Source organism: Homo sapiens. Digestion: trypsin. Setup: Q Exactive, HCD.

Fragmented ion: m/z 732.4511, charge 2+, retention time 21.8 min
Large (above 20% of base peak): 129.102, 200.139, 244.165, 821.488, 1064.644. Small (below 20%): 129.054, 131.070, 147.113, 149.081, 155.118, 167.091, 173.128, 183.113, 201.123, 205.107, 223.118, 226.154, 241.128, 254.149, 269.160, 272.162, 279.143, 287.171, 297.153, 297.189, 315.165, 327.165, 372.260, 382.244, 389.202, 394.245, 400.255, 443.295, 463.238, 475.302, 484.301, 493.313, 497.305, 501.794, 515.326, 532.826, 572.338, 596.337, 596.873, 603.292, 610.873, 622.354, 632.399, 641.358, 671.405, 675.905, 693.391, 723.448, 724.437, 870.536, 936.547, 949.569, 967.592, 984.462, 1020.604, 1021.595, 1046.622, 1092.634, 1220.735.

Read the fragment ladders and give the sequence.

The 2+ precursor ion, m/z 732.4511, has neutral mass 1462.888 Da.

y ions in order from the C-terminus, measured from water plus a proton (19.018):
y1 147.113: +128.095 = K
y2 244.165: +97.052 = P
y3 372.260: +128.095 = K
y4 443.295: +71.035 = A
y5 572.338: +129.043 = E
y6 671.405: +99.067 = V
y8 870.536: +199.131 = tentatively A + K, order unknown
y9 967.592: +97.056 = P
y10 1064.644: +97.052 = P
Difference between MH+ and the last y ion: 399.25 = a gap, left open

Starting from a proton (1.007), the b series reads from the N-terminus:
b2 201.123: +200.116 = tentatively L/I + S, or T + V, order unknown
b3 272.162: +71.039 = A
b4 400.255: +128.093 = K
b5 497.305: +97.050 = P
b? 1021.595: +524.290 = a gap, left open
b? 1092.634: +71.039 = A
b? 1220.735: +128.101 = K
MH+ less water exceeds the last b ion by 225.15, corresponding to tentatively K + P, order unknown

These steps get as far as [200.116 Da]AKPP[199.131 Da]VEAKPK, leaving the gaps open.

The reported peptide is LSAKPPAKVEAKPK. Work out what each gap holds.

The gap of 200.116 is LS, calculated 200.116.
The gap of 199.131 is AK, calculated 199.132.
Its calculated mass is 1462.887 Da, and the precursor gives 1462.888.

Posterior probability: 99%
Labelled peaks: 147.113 y1, 244.165 y2, 372.260 y3, 443.295 y4, 572.338 y5, 671.405 y6, 870.536 y8, 967.592 y9, 484.301 y9²⁺, 1064.644 y10, 532.826 y10²⁺, 596.873 y11²⁺, 632.399 y12²⁺, 675.905 y13²⁺, 201.123 b2, 272.162 b3, 400.255 b4, 497.305 b5, 1021.595 b10, 1092.634 b11, 1220.735 b12, 610.873 b12²⁺, 129.102 y1-H2O, 226.154 y2-H2O, 949.569 y9-H2O, 475.302 y9-H2O²⁺, 1046.622 y10-H2O, 183.113 b2-H2O, 254.149 b3-H2O, 382.244 b4-H2O, 173.128 a2, 723.448 p-H2O²⁺, 200.139 int. AK, 269.160 int. SAK-H2O, 287.171 int. SAK, 297.189 int. AKP, 394.245 int. AKPP, 493.313 int. PPAKV, 596.337 int. PAKVEA, 622.354 int. PPAKVE